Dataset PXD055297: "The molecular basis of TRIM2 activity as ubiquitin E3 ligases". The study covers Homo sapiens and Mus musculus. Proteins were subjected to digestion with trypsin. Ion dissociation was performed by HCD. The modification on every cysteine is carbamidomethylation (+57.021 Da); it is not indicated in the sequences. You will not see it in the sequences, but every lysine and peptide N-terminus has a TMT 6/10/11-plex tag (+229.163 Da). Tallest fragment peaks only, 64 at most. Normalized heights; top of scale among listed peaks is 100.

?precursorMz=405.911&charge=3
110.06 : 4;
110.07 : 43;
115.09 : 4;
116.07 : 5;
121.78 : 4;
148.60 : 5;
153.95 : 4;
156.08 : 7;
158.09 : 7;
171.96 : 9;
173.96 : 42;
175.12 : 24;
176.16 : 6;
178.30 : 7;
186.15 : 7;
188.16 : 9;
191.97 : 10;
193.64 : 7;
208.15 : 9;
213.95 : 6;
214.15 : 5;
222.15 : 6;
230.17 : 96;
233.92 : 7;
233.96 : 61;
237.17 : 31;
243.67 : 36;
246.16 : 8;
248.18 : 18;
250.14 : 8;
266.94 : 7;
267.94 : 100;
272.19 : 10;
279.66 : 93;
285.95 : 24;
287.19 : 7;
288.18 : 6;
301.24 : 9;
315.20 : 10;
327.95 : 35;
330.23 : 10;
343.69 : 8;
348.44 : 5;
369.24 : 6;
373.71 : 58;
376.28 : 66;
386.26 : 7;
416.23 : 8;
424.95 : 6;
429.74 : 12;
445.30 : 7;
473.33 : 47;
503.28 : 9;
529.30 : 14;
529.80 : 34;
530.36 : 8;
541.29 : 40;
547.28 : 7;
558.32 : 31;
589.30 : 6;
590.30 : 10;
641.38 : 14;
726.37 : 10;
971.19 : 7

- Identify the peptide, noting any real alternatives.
  #1 RGDQGPK: 99%

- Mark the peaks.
  193.64 is b1²⁺, 222.15 is b2²⁺, 230.17 is tag ion, 237.17 is y2²⁺, 279.66 is b3²⁺, 343.69 is b4²⁺, 376.28 is y1, 473.33 is y2, 541.29 is b3-NH3, 558.32 is b3, 641.38 is y4-NH3, 726.37 is b5-NH3

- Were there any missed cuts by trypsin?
  Yes: after R1 (1 in all).